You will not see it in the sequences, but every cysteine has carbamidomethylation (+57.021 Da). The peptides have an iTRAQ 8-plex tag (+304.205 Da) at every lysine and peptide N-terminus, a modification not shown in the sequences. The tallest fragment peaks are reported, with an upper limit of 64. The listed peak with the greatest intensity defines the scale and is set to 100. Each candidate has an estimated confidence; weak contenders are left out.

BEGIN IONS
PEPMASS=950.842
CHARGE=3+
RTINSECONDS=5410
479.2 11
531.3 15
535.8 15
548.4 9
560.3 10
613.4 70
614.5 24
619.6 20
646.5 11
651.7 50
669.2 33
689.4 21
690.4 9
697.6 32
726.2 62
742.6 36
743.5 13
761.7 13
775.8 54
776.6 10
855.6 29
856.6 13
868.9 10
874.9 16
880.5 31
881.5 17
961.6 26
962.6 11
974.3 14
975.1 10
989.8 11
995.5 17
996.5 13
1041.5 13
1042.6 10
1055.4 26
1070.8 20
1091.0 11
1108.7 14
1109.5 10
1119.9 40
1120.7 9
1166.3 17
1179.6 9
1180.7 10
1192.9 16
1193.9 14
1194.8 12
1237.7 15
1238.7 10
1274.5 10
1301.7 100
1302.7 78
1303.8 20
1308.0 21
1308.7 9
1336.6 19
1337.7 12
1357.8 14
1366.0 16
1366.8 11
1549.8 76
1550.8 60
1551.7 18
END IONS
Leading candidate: NNIDSIFEVGGVPYSVLEPVLER
ID confidence: almost certain
Modified residues: only the fixed ones
Molecular formula: C122[13C]7H204N31[15N]O40
Matched intensity: 62%
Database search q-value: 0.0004
Protein match: Elongin-A (Eloa, Q63187)
Neutral mass: 2849.504 Da
Residues the ladder does not order: N1-I3, D4-I6, P13-V16, P19-L21, E22-R23
Assignments:
y5 613.4
y6 742.6
y7 855.6
y11 1301.7
y11^2+ 651.7
b3 646.5
b6 961.6
b7 1108.7
b8 1237.7
b9^2+ 669.2
b10^2+ 697.6
b11^2+ 726.2
b12 1549.8
b12^2+ 775.8
b17^2+ 1055.4
b18^2+ 1119.9
b21^2+ 1274.5
b16-H2O^2+ 989.8
y5 M+1 614.5
y7 M+1 856.6
b6 M+1 962.6
b7 M+1 1109.5
b8 M+1 1238.7
y11 M+1 1302.7
b12 M+1 1550.8

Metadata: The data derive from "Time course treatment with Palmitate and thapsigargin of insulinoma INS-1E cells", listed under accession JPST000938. Sample origin: Rattus rattus. The sample: material: INS-1E insulinoma cells; strain: INS-1E. Proteins were subjected to digestion with trypsin. How were the spectra acquired? On LTQ Orbitrap Velos, using CID. The fragment scans are low resolution (about ±0.5 m/z).